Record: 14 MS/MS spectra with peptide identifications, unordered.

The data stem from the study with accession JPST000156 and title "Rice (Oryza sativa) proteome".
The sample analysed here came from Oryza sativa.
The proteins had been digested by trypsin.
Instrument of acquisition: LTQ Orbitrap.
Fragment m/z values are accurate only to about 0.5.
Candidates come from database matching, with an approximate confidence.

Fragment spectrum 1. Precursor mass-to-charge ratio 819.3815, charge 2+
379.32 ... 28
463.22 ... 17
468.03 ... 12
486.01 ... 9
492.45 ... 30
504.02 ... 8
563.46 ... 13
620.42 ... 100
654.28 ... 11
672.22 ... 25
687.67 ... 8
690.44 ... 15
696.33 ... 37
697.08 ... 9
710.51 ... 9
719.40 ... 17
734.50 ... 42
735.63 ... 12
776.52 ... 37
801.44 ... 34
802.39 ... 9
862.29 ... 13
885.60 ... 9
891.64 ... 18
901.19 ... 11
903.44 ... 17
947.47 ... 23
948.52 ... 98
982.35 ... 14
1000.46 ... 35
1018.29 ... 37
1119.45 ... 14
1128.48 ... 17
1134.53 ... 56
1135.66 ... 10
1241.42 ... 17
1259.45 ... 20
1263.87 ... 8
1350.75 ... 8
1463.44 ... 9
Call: EASSEWGDGVGALGFR
Match confidence: 0.99
Runners-up: none
What each peak is:
379.32 ... 28 = y3
463.22 ... 17 = n/a
468.03 ... 12 = n/a
486.01 ... 9 = n/a
492.45 ... 30 = y4
504.02 ... 8 = b5
563.46 ... 13 = y5
620.42 ... 100 = y6
654.28 ... 11 = n/a
672.22 ... 25 = b6-H2O
687.67 ... 8 = n/a
690.44 ... 15 = b6
696.33 ... 37 = n/a
697.08 ... 9 = n/a
710.51 ... 9 = y14-H2O 2+
719.40 ... 17 = y7 or a7
734.50 ... 42 = n/a
735.63 ... 12 = n/a
776.52 ... 37 = y8
801.44 ... 34 = n/a
802.39 ... 9 = n/a
862.29 ... 13 = b8
885.60 ... 9 = n/a
891.64 ... 18 = y9
901.19 ... 11 = n/a
903.44 ... 17 = n/a
947.47 ... 23 = n/a
948.52 ... 98 = y10
982.35 ... 14 = n/a
1000.46 ... 35 = b10-H2O
1018.29 ... 37 = b10
1119.45 ... 14 = n/a
1128.48 ... 17 = b12-H2O
1134.53 ... 56 = y11
1135.66 ... 10 = y11 13C
1241.42 ... 17 = n/a
1259.45 ... 20 = b13
1263.87 ... 8 = y12
1350.75 ... 8 = y13
1463.44 ... 9 = n/a

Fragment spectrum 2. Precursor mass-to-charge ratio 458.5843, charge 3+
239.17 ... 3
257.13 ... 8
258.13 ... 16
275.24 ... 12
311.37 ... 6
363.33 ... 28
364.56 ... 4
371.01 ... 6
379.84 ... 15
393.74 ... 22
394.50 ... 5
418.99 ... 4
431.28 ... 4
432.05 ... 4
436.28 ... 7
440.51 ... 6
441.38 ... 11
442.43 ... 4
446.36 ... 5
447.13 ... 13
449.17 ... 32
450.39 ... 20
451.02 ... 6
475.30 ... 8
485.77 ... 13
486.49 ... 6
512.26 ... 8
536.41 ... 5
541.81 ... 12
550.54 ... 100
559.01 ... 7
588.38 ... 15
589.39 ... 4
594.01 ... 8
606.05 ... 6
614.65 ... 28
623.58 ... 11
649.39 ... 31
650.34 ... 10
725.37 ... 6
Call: NRLQHHLAEQK
Match confidence: 0.99
Runners-up: none
What each peak is:
239.17 ... 3 = n/a
257.13 ... 8 = n/a
258.13 ... 16 = y2-NH3
275.24 ... 12 = y2
311.37 ... 6 = n/a
363.33 ... 28 = y6 2+
364.56 ... 4 = n/a
371.01 ... 6 = n/a
379.84 ... 15 = n/a
393.74 ... 22 = b6 2+
394.50 ... 5 = n/a
418.99 ... 4 = n/a
431.28 ... 4 = n/a
432.05 ... 4 = n/a
436.28 ... 7 = n/a
440.51 ... 6 = n/a
441.38 ... 11 = b7-H2O 2+
442.43 ... 4 = n/a
446.36 ... 5 = n/a
447.13 ... 13 = n/a
449.17 ... 32 = n/a
450.39 ... 20 = n/a
451.02 ... 6 = n/a
475.30 ... 8 = y4
485.77 ... 13 = b8 2+
486.49 ... 6 = n/a
512.26 ... 8 = b4
536.41 ... 5 = n/a
541.81 ... 12 = n/a
550.54 ... 100 = b9 2+
559.01 ... 7 = n/a
588.38 ... 15 = y5
589.39 ... 4 = y5 13C
594.01 ... 8 = n/a
606.05 ... 6 = n/a
614.65 ... 28 = b10 2+
623.58 ... 11 = n/a
649.39 ... 31 = b5
650.34 ... 10 = b5 13C
725.37 ... 6 = y6

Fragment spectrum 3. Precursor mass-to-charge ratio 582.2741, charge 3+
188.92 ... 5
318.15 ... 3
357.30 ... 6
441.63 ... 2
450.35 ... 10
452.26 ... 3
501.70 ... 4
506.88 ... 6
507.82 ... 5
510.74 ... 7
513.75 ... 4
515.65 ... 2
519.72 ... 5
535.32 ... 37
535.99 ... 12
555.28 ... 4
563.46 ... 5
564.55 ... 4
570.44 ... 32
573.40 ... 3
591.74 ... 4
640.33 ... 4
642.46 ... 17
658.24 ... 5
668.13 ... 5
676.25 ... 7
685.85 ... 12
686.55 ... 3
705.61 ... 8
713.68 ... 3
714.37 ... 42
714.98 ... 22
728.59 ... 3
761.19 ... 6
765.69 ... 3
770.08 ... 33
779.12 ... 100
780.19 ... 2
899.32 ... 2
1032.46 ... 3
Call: GMEGSTLGIWSAHGEGR
Match confidence: 0.99
Runners-up: none
What each peak is:
188.92 ... 5 = b2
318.15 ... 3 = b3
357.30 ... 6 = n/a
441.63 ... 2 = n/a
450.35 ... 10 = y8 2+
452.26 ... 3 = n/a
501.70 ... 4 = n/a
506.88 ... 6 = y9 2+
507.82 ... 5 = n/a
510.74 ... 7 = n/a
513.75 ... 4 = n/a
515.65 ... 2 = n/a
519.72 ... 5 = n/a
535.32 ... 37 = y10 2+
535.99 ... 12 = n/a
555.28 ... 4 = y5
563.46 ... 5 = n/a
564.55 ... 4 = n/a
570.44 ... 32 = n/a
573.40 ... 3 = n/a
591.74 ... 4 = y11 2+
640.33 ... 4 = n/a
642.46 ... 17 = y12 2+
658.24 ... 5 = b7-H2O
668.13 ... 5 = n/a
676.25 ... 7 = b7
685.85 ... 12 = y13 2+
686.55 ... 3 = n/a
705.61 ... 8 = y14-H2O 2+
713.68 ... 3 = n/a
714.37 ... 42 = y14 2+
714.98 ... 22 = n/a
728.59 ... 3 = n/a
761.19 ... 6 = n/a
765.69 ... 3 = n/a
770.08 ... 33 = y15-H2O 2+
779.12 ... 100 = y15 2+
780.19 ... 2 = n/a
899.32 ... 2 = y8
1032.46 ... 3 = b10

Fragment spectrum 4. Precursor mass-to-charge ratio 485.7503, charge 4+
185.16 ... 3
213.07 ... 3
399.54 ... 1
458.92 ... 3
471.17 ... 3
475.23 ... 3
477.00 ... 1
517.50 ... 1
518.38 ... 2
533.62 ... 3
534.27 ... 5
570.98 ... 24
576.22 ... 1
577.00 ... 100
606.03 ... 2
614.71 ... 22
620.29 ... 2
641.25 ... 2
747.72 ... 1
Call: VIEYC[+57.0215]NKHVHAAAAAASK
Match confidence: 0.90
Runners-up: none
What each peak is:
185.16 ... 3 = a2
213.07 ... 3 = b2
399.54 ... 1 = n/a
458.92 ... 3 = n/a
471.17 ... 3 = n/a
475.23 ... 3 = b12 3+
477.00 ... 1 = n/a
517.50 ... 1 = n/a
518.38 ... 2 = y6
533.62 ... 3 = y15 3+
534.27 ... 5 = n/a
570.98 ... 24 = y16-H2O 3+ or y16-NH3 3+
576.22 ... 1 = n/a
577.00 ... 100 = y16 3+
606.03 ... 2 = n/a
614.71 ... 22 = y17 3+
620.29 ... 2 = n/a
641.25 ... 2 = b10 2+
747.72 ... 1 = n/a

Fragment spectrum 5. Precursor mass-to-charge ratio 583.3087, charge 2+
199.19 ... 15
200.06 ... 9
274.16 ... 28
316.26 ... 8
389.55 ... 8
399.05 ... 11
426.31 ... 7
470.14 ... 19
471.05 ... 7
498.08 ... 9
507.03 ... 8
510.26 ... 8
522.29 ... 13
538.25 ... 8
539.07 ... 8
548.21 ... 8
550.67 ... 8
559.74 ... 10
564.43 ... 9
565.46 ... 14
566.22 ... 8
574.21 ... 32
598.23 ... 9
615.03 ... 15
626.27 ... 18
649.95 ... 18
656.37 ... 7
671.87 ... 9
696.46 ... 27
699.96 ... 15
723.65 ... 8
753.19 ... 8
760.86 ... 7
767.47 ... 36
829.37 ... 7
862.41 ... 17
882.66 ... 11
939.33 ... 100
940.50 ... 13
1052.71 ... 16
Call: LLGDASVSFEK
Match confidence: 0.99
Runners-up: none
What each peak is:
199.19 ... 15 = a2
200.06 ... 9 = n/a
274.16 ... 28 = n/a
316.26 ... 8 = n/a
389.55 ... 8 = n/a
399.05 ... 11 = b4
426.31 ... 7 = n/a
470.14 ... 19 = b5 or y9 2+
471.05 ... 7 = n/a
498.08 ... 9 = n/a
507.03 ... 8 = n/a
510.26 ... 8 = y4
522.29 ... 13 = n/a
538.25 ... 8 = n/a
539.07 ... 8 = n/a
548.21 ... 8 = n/a
550.67 ... 8 = n/a
559.74 ... 10 = n/a
564.43 ... 9 = n/a
565.46 ... 14 = n/a
566.22 ... 8 = n/a
574.21 ... 32 = parent-H2O 2+
598.23 ... 9 = n/a
615.03 ... 15 = n/a
626.27 ... 18 = n/a
649.95 ... 18 = n/a
656.37 ... 7 = b7
671.87 ... 9 = n/a
696.46 ... 27 = y6
699.96 ... 15 = n/a
723.65 ... 8 = n/a
753.19 ... 8 = n/a
760.86 ... 7 = n/a
767.47 ... 36 = y7
829.37 ... 7 = n/a
862.41 ... 17 = n/a
882.66 ... 11 = y8
939.33 ... 100 = y9
940.50 ... 13 = y9 13C
1052.71 ... 16 = y10

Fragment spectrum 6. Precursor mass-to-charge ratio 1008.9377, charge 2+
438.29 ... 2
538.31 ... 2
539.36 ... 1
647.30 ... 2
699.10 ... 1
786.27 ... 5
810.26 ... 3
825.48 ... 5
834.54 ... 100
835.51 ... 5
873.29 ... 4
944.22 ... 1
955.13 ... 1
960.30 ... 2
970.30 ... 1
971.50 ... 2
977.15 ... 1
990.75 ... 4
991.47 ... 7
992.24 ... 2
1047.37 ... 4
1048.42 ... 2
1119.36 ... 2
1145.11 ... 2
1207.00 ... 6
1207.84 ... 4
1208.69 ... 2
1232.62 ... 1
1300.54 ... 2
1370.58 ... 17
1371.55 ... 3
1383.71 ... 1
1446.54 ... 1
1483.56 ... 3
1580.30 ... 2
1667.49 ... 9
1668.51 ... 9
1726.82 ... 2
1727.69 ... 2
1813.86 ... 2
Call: YWPSLYC[+57.0215]SSSSTC[+57.0215]FSGK
Match confidence: 0.99
Runners-up: none
What each peak is:
438.29 ... 2 = y4
538.31 ... 2 = n/a
539.36 ... 1 = n/a
647.30 ... 2 = b5
699.10 ... 1 = n/a
786.27 ... 5 = y7
810.26 ... 3 = b6
825.48 ... 5 = y15-H2O 2+
834.54 ... 100 = y15 2+
835.51 ... 5 = n/a
873.29 ... 4 = y8
944.22 ... 1 = n/a
955.13 ... 1 = n/a
960.30 ... 2 = y9
970.30 ... 1 = b7
971.50 ... 2 = n/a
977.15 ... 1 = n/a
990.75 ... 4 = n/a
991.47 ... 7 = n/a
992.24 ... 2 = n/a
1047.37 ... 4 = y10
1048.42 ... 2 = y10 13C
1119.36 ... 2 = n/a
1145.11 ... 2 = n/a
1207.00 ... 6 = n/a
1207.84 ... 4 = n/a
1208.69 ... 2 = n/a
1232.62 ... 1 = n/a
1300.54 ... 2 = n/a
1370.58 ... 17 = y12
1371.55 ... 3 = y12 13C
1383.71 ... 1 = n/a
1446.54 ... 1 = n/a
1483.56 ... 3 = y13
1580.30 ... 2 = n/a
1667.49 ... 9 = y15
1668.51 ... 9 = y15 13C
1726.82 ... 2 = b14
1727.69 ... 2 = b14 13C
1813.86 ... 2 = n/a

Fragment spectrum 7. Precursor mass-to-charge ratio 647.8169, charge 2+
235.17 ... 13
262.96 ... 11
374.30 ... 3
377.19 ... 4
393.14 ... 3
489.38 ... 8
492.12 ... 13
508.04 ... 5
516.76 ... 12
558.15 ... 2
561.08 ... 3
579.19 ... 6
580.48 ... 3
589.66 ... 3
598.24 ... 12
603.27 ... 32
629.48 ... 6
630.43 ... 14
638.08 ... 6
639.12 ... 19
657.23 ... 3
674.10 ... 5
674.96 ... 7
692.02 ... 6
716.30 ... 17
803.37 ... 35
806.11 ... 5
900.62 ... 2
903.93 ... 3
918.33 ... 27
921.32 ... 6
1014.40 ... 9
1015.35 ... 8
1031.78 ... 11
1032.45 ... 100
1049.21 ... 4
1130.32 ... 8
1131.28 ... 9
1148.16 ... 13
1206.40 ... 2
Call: VYNDSINDQVK
Match confidence: 0.99
Runners-up: none
What each peak is:
235.17 ... 13 = a2
262.96 ... 11 = b2
374.30 ... 3 = y3
377.19 ... 4 = b3
393.14 ... 3 = y7-H2O 2+
489.38 ... 8 = y4
492.12 ... 13 = b4
508.04 ... 5 = n/a
516.76 ... 12 = y9 2+
558.15 ... 2 = n/a
561.08 ... 3 = b5-H2O
579.19 ... 6 = b5
580.48 ... 3 = n/a
589.66 ... 3 = n/a
598.24 ... 12 = y10 2+
603.27 ... 32 = y5
629.48 ... 6 = n/a
630.43 ... 14 = n/a
638.08 ... 6 = n/a
639.12 ... 19 = n/a
657.23 ... 3 = n/a
674.10 ... 5 = b6-H2O
674.96 ... 7 = n/a
692.02 ... 6 = n/a
716.30 ... 17 = y6
803.37 ... 35 = y7
806.11 ... 5 = n/a
900.62 ... 2 = n/a
903.93 ... 3 = n/a
918.33 ... 27 = y8
921.32 ... 6 = b8
1014.40 ... 9 = y9-H2O
1015.35 ... 8 = n/a
1031.78 ... 11 = n/a
1032.45 ... 100 = y9
1049.21 ... 4 = n/a
1130.32 ... 8 = b10-H2O
1131.28 ... 9 = n/a
1148.16 ... 13 = n/a
1206.40 ... 2 = n/a

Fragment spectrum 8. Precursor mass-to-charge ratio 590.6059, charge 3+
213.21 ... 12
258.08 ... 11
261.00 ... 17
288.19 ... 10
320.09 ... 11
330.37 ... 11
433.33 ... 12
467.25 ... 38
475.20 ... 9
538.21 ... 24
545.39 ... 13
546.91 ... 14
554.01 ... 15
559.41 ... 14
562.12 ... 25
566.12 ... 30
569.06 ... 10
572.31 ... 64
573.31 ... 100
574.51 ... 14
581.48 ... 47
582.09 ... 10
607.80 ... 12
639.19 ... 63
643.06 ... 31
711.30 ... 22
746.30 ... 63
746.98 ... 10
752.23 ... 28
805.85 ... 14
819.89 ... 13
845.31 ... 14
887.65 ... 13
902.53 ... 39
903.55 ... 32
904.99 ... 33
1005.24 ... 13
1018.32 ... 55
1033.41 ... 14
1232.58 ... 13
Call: FLEDGDEVILTAC[+57.0215]C[+57.0215]K
Match confidence: 0.99
Runners-up: none
What each peak is:
213.21 ... 12 = n/a
258.08 ... 11 = n/a
261.00 ... 17 = b2
288.19 ... 10 = n/a
320.09 ... 11 = y5 2+
330.37 ... 11 = n/a
433.33 ... 12 = y7 2+
467.25 ... 38 = y3
475.20 ... 9 = n/a
538.21 ... 24 = y4
545.39 ... 13 = n/a
546.91 ... 14 = n/a
554.01 ... 15 = n/a
559.41 ... 14 = n/a
562.12 ... 25 = b5
566.12 ... 30 = b10 2+
569.06 ... 10 = n/a
572.31 ... 64 = n/a
573.31 ... 100 = n/a
574.51 ... 14 = n/a
581.48 ... 47 = n/a
582.09 ... 10 = n/a
607.80 ... 12 = b11-H2O 2+
639.19 ... 63 = y5
643.06 ... 31 = b12-H2O 2+
711.30 ... 22 = n/a
746.30 ... 63 = y13-H2O 2+
746.98 ... 10 = n/a
752.23 ... 28 = y6
805.85 ... 14 = n/a
819.89 ... 13 = n/a
845.31 ... 14 = n/a
887.65 ... 13 = n/a
902.53 ... 39 = n/a
903.55 ... 32 = n/a
904.99 ... 33 = n/a
1005.24 ... 13 = n/a
1018.32 ... 55 = b9
1033.41 ... 14 = n/a
1232.58 ... 13 = b11

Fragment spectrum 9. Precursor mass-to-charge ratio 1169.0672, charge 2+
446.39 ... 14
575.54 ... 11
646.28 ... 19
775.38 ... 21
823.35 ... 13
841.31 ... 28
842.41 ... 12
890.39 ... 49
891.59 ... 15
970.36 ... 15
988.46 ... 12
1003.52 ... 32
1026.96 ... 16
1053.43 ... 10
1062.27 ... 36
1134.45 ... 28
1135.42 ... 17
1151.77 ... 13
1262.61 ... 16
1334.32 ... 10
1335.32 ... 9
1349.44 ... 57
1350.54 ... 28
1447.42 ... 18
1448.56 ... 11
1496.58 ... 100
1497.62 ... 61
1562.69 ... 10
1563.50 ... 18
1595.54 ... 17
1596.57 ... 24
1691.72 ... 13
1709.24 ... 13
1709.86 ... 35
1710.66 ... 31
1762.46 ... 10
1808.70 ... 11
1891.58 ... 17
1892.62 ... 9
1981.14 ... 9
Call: TLAAGDVNVFSQMIDEAEGLEK
Match confidence: 0.99
Runners-up: none
What each peak is:
446.39 ... 14 = y4
575.54 ... 11 = n/a
646.28 ... 19 = y6
775.38 ... 21 = y7
823.35 ... 13 = b9-H2O
841.31 ... 28 = b9
842.41 ... 12 = b9 13C
890.39 ... 49 = y8
891.59 ... 15 = y8 13C
970.36 ... 15 = b10-H2O
988.46 ... 12 = b10
1003.52 ... 32 = y9
1026.96 ... 16 = y19 2+
1053.43 ... 10 = n/a
1062.27 ... 36 = y20 2+
1134.45 ... 28 = y10
1135.42 ... 17 = y10 13C
1151.77 ... 13 = n/a
1262.61 ... 16 = y11
1334.32 ... 10 = n/a
1335.32 ... 9 = n/a
1349.44 ... 57 = y12
1350.54 ... 28 = y12 13C
1447.42 ... 18 = b14
1448.56 ... 11 = b14 13C
1496.58 ... 100 = y13
1497.62 ... 61 = y13 13C
1562.69 ... 10 = b15
1563.50 ... 18 = n/a
1595.54 ... 17 = y14
1596.57 ... 24 = n/a
1691.72 ... 13 = b16
1709.24 ... 13 = n/a
1709.86 ... 35 = y15
1710.66 ... 31 = n/a
1762.46 ... 10 = n/a
1808.70 ... 11 = y16
1891.58 ... 17 = b18
1892.62 ... 9 = b18 13C
1981.14 ... 9 = y18

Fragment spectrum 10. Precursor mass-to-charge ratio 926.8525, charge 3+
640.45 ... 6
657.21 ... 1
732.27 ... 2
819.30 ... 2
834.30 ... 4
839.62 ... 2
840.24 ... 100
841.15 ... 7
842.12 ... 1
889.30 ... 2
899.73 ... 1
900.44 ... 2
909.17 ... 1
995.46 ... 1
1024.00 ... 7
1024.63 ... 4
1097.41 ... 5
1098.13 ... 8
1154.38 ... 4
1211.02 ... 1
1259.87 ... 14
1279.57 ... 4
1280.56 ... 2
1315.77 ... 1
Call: LFPNLFGQPSVSLVPSPEPASTRPLK
Match confidence: 0.90
Runners-up: none
What each peak is:
640.45 ... 6 = y12 2+
657.21 ... 1 = n/a
732.27 ... 2 = n/a
819.30 ... 2 = n/a
834.30 ... 4 = n/a
839.62 ... 2 = y16 2+
840.24 ... 100 = n/a
841.15 ... 7 = n/a
842.12 ... 1 = n/a
889.30 ... 2 = n/a
899.73 ... 1 = n/a
900.44 ... 2 = n/a
909.17 ... 1 = n/a
995.46 ... 1 = n/a
1024.00 ... 7 = y20 2+
1024.63 ... 4 = n/a
1097.41 ... 5 = y21 2+
1098.13 ... 8 = n/a
1154.38 ... 4 = y22 2+
1211.02 ... 1 = n/a
1259.87 ... 14 = y24 2+
1279.57 ... 4 = y12
1280.56 ... 2 = y12 13C
1315.77 ... 1 = n/a

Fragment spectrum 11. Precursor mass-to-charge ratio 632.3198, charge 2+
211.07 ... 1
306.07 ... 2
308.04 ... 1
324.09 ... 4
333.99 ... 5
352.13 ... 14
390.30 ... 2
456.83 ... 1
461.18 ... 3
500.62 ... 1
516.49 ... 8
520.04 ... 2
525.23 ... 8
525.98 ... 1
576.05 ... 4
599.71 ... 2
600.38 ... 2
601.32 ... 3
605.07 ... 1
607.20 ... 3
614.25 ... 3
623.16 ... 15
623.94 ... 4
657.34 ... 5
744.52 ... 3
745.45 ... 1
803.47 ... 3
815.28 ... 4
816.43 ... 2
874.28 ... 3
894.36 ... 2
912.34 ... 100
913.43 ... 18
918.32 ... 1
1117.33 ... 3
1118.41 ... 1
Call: [+42.0106]-ATHPASPVAGGEK
Match confidence: 0.99
Runners-up: none
What each peak is:
211.07 ... 1 = n/a
306.07 ... 2 = n/a
308.04 ... 1 = n/a
324.09 ... 4 = a3
333.99 ... 5 = b3-H2O
352.13 ... 14 = b3
390.30 ... 2 = y4
456.83 ... 1 = n/a
461.18 ... 3 = y5
500.62 ... 1 = n/a
516.49 ... 8 = y11-H2O 2+
520.04 ... 2 = n/a
525.23 ... 8 = y11 2+
525.98 ... 1 = n/a
576.05 ... 4 = y12 2+
599.71 ... 2 = n/a
600.38 ... 2 = n/a
601.32 ... 3 = n/a
605.07 ... 1 = n/a
607.20 ... 3 = b6
614.25 ... 3 = n/a
623.16 ... 15 = parent-H2O 2+
623.94 ... 4 = n/a
657.34 ... 5 = y7
744.52 ... 3 = y8
745.45 ... 1 = y8 13C
803.47 ... 3 = b8
815.28 ... 4 = y9
816.43 ... 2 = y9 13C
874.28 ... 3 = b9
894.36 ... 2 = n/a
912.34 ... 100 = y10
913.43 ... 18 = n/a
918.32 ... 1 = n/a
1117.33 ... 3 = b12
1118.41 ... 1 = b12 13C

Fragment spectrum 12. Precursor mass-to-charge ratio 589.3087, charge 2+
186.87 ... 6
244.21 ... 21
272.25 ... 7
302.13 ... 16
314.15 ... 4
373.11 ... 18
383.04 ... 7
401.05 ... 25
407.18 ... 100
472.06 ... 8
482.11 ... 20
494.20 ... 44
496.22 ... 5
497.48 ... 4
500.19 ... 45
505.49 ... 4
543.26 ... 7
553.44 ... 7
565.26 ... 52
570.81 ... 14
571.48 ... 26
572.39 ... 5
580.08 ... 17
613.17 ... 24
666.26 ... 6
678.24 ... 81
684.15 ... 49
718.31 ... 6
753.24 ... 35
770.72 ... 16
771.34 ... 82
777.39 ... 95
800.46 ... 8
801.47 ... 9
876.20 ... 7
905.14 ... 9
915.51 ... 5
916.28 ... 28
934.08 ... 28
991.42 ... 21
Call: ADDVVLASYPK
Match confidence: 0.99
Runners-up: none
What each peak is:
186.87 ... 6 = b2
244.21 ... 21 = y2
272.25 ... 7 = n/a
302.13 ... 16 = b3
314.15 ... 4 = n/a
373.11 ... 18 = a4
383.04 ... 7 = b4-H2O
401.05 ... 25 = b4
407.18 ... 100 = y3
472.06 ... 8 = n/a
482.11 ... 20 = b5-H2O
494.20 ... 44 = y4
496.22 ... 5 = y9 2+
497.48 ... 4 = n/a
500.19 ... 45 = b5
505.49 ... 4 = n/a
543.26 ... 7 = n/a
553.44 ... 7 = n/a
565.26 ... 52 = y5
570.81 ... 14 = n/a
571.48 ... 26 = n/a
572.39 ... 5 = n/a
580.08 ... 17 = parent-H2O 2+
613.17 ... 24 = b6
666.26 ... 6 = b7-H2O
678.24 ... 81 = y6
684.15 ... 49 = b7
718.31 ... 6 = n/a
753.24 ... 35 = b8-H2O
770.72 ... 16 = n/a
771.34 ... 82 = b8
777.39 ... 95 = y7
800.46 ... 8 = n/a
801.47 ... 9 = n/a
876.20 ... 7 = n/a
905.14 ... 9 = n/a
915.51 ... 5 = n/a
916.28 ... 28 = b9-H2O
934.08 ... 28 = n/a
991.42 ... 21 = y9

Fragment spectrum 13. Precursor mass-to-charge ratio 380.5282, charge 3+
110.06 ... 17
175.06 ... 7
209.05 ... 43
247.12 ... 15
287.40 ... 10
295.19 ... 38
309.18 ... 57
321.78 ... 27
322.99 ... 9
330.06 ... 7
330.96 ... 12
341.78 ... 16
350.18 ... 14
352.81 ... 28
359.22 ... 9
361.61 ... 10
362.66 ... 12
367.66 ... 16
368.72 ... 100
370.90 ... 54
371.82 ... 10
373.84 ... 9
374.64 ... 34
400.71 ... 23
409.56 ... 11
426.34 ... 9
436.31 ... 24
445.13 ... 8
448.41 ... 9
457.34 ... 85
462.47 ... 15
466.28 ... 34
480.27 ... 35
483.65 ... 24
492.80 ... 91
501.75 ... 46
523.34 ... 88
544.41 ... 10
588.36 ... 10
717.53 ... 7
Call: HALTGHSFNR
Match confidence: 0.99
Runners-up: none
What each peak is:
110.06 ... 17 = Imm-H
175.06 ... 7 = y1
209.05 ... 43 = b2
247.12 ... 15 = n/a
287.40 ... 10 = n/a
295.19 ... 38 = n/a
309.18 ... 57 = b6 2+
321.78 ... 27 = n/a
322.99 ... 9 = n/a
330.06 ... 7 = n/a
330.96 ... 12 = y5 2+
341.78 ... 16 = n/a
350.18 ... 14 = n/a
352.81 ... 28 = b7 2+
359.22 ... 9 = y6 2+
361.61 ... 10 = n/a
362.66 ... 12 = n/a
367.66 ... 16 = n/a
368.72 ... 100 = n/a
370.90 ... 54 = n/a
371.82 ... 10 = n/a
373.84 ... 9 = n/a
374.64 ... 34 = parent-H2O 3+
400.71 ... 23 = n/a
409.56 ... 11 = y7 2+
426.34 ... 9 = b8 2+
436.31 ... 24 = y3
445.13 ... 8 = n/a
448.41 ... 9 = n/a
457.34 ... 85 = n/a
462.47 ... 15 = n/a
466.28 ... 34 = y8 2+
480.27 ... 35 = b5
483.65 ... 24 = b9 2+
492.80 ... 91 = n/a
501.75 ... 46 = y9 2+
523.34 ... 88 = y4
544.41 ... 10 = n/a
588.36 ... 10 = n/a
717.53 ... 7 = y6

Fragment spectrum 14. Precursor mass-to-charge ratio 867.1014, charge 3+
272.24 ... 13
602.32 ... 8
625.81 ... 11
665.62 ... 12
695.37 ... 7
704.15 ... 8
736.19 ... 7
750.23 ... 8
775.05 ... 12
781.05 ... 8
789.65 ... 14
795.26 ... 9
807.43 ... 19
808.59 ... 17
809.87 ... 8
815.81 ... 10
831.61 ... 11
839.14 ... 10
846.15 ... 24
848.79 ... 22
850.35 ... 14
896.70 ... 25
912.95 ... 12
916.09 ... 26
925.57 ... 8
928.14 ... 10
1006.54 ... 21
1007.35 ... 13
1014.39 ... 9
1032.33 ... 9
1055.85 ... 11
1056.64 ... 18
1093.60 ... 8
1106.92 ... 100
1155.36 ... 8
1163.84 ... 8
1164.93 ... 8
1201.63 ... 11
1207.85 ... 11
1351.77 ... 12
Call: EGQIYLASPFTAAASALTGYVTDPR
Match confidence: 0.90
Runners-up: none
What each peak is:
272.24 ... 13 = y2
602.32 ... 8 = n/a
625.81 ... 11 = y12 2+
665.62 ... 12 = n/a
695.37 ... 7 = n/a
704.15 ... 8 = n/a
736.19 ... 7 = n/a
750.23 ... 8 = y6
775.05 ... 12 = n/a
781.05 ... 8 = b16-H2O 2+
789.65 ... 14 = n/a
795.26 ... 9 = n/a
807.43 ... 19 = y7
808.59 ... 17 = n/a
809.87 ... 8 = n/a
815.81 ... 10 = n/a
831.61 ... 11 = n/a
839.14 ... 10 = n/a
846.15 ... 24 = n/a
848.79 ... 22 = n/a
850.35 ... 14 = n/a
896.70 ... 25 = n/a
912.95 ... 12 = y18 2+
916.09 ... 26 = n/a
925.57 ... 8 = b19 2+
928.14 ... 10 = n/a
1006.54 ... 21 = n/a
1007.35 ... 13 = n/a
1014.39 ... 9 = n/a
1032.33 ... 9 = n/a
1055.85 ... 11 = n/a
1056.64 ... 18 = b21 2+
1093.60 ... 8 = n/a
1106.92 ... 100 = b22 2+
1155.36 ... 8 = n/a
1163.84 ... 8 = n/a
1164.93 ... 8 = b23 2+
1201.63 ... 11 = n/a
1207.85 ... 11 = n/a
1351.77 ... 12 = n/a